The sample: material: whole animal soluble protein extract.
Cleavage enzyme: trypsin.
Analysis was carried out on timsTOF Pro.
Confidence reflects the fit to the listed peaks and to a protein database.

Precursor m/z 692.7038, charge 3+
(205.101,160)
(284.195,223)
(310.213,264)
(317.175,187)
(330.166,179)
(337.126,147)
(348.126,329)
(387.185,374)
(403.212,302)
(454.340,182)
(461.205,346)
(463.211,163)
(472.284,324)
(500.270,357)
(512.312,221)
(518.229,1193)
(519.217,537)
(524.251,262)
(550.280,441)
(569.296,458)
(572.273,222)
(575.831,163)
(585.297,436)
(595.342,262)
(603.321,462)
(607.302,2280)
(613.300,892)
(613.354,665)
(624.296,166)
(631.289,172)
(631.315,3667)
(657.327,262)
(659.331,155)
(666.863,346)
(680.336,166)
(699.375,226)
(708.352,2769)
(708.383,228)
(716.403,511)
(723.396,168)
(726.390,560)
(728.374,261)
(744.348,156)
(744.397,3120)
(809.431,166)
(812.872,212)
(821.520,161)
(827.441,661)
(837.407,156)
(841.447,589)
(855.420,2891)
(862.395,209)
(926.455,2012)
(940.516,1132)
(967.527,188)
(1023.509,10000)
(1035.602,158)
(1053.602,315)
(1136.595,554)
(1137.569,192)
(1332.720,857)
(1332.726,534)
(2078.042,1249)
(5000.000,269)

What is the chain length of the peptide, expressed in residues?
Residues: 19.

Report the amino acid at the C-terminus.
Arginine (R)

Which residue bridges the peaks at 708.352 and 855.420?
The observed gap, 147.068, agrees with the residue mass of phenylalanine (F), 147.068.

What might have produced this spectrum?
MTDIGIIPVLPAFTGFMPR
Chance of being right: 99%

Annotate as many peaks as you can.
y(3) +MPR 403.21, y(4) +F 550.28, y(5) +G 607.30, y(6) +T 708.35, y(7) +F 855.42, y(8) +A 926.46, y(9) +P 1023.51, y(10) +L 1136.60, y(12) +PV 1332.72, y(12)^2+ 666.86, y(13)^2+ +I 723.40, b(3) +MTD 348.13, b(4) +I 461.21, b(5) +G 518.23, b(6) +I 631.32, b(7) +I 744.40, b(8) +P 841.45, b(9) +V 940.52, b(10) +L 1053.60, y(7)-18 837.41, b(6)-18 613.30, b(7)-18 726.39, b(10)-18 1035.60, a(2) 205.10, a(6) 603.32, a(7) 716.40, IGI internal 284.20, IPV internal 310.21, TDI internal 330.17, TDIG internal 387.19

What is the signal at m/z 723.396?
m/z 723.396 is assigned as y(13)^2+, that is, the last 13 residues (IPVLPAFTGFMPR), charge 2+.

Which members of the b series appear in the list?
b3, b4, b5, b6, b7, b8, b9 and b10.

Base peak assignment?
The peak at m/z 1023.509 is the ion y(9), which here means the last 9 residues (PAFTGFMPR), charge 1+.

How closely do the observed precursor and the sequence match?
A theoretical m/z of 692.7055 puts the error at -2.5 ppm.